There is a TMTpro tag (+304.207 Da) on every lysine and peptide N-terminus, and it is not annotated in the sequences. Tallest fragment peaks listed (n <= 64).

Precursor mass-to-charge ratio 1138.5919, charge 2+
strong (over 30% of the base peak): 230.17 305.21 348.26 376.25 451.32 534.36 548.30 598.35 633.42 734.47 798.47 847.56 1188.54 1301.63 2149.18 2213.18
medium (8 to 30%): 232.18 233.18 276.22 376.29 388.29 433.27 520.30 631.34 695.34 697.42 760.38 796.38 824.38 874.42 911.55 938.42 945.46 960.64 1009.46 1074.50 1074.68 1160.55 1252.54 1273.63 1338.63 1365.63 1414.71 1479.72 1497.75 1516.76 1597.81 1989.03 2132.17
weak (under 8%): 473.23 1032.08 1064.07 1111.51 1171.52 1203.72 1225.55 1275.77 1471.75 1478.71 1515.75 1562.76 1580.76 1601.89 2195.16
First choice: AGDM[Oxidation]ENAENILTVM[Oxidation]K (99%)
PTMs: oxidation on M4 and oxidation on M14
Calculated monoisotopic mass: 2275.1685 Da
Error: +0.3 ppm
Intensity explained: 70%
Cleavages seen: 13 of 14
From protein: Leucine-rich PPR motif-containing protein, mitochondrial (Lrpprc, Q6PB66)
Taxon: Mus musculus
Precursor neutral mass: 2275.169 Da
Order not shown by the fragments: E8-N9
Annotation:
305.21: cleaved tag
348.26: a1
376.25: b1
433.27: b2
451.32: y1
520.30: a3
534.36: y2-CH4SO
548.30: b3
598.35: y2
631.34: b4-CH4SO
633.42: y3-CH4SO
695.34: b4
697.42: y3
734.47: y4-CH4SO
760.38: b5-CH4SO
796.38: a5
798.47: y4
824.38: b5
847.56: y5-CH4SO
874.42: b6-CH4SO
911.55: y5
938.42: b6
945.46: b7-CH4SO
960.64: y6-CH4SO
1009.46: b7
1074.50: b8-CH4SO
1074.68: y7-CH4SO
1188.54: b9-CH4SO
1203.72: y8-CH4SO
1252.54: b9
1301.63: b10-CH4SO
1365.63: b10
1414.71: b11-CH4SO
1478.71: b11
1515.75: b12-CH4SO

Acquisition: Organism(s): Mus musculus. Sample conditions: strain: C57BL/6J; genotype: wild type; mixed in run: ages 6, 15, 24 and 30 months. Digested with trypsin. Source instrument: Orbitrap Fusion Lumos.